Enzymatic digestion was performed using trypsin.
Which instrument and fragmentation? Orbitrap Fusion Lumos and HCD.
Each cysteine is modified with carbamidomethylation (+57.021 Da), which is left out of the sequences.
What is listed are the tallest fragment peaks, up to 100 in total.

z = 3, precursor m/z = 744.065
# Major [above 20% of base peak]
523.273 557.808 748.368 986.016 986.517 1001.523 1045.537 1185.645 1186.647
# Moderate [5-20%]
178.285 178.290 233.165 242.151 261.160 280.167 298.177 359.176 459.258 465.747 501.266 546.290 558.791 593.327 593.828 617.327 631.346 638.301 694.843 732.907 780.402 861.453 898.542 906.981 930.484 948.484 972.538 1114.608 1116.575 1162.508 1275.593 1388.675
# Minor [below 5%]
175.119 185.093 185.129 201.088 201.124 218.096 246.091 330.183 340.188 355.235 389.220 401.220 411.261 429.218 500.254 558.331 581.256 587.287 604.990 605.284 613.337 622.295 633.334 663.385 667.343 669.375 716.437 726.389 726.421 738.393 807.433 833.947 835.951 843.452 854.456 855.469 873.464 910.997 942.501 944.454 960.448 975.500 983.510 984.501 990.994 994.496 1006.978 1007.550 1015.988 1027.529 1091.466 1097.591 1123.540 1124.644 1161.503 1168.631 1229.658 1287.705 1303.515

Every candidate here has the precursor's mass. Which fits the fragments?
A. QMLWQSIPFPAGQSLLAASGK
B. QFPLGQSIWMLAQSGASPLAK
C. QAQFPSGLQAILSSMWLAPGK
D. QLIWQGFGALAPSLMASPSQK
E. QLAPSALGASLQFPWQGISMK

Option D.

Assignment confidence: 98%
Peak labels:
1045.54: y10
523.27: y10^2+
1001.52: b9
986.52: y19-H2O^2+ M+1
1186.65: b11 M+1
748.37: y7
1185.65: b11
986.02: y19-H2O^2+
546.29: y5
617.33: y6
459.26: y4
1116.58: y11
1114.61: b10
558.79: y11^2+
948.48: y9
298.18: int. PSL
280.17: int. PSL-H2O
930.48: b8
861.45: y8
242.15: b2
983.51: b9-H2O
984.50: b9-NH3
873.46: b7
355.24: b3
669.38: b5
185.09: int. PS
738.39: prec-NH3^3+
726.39: b6
1229.66: y12
500.25: int. PSLMA
1027.53: y10-H2O
185.13: int. AL
1097.59: b10-NH3
429.22: int. PSLM
587.29: int. PSLMAS
389.22: int. FGAL
201.12: int. SL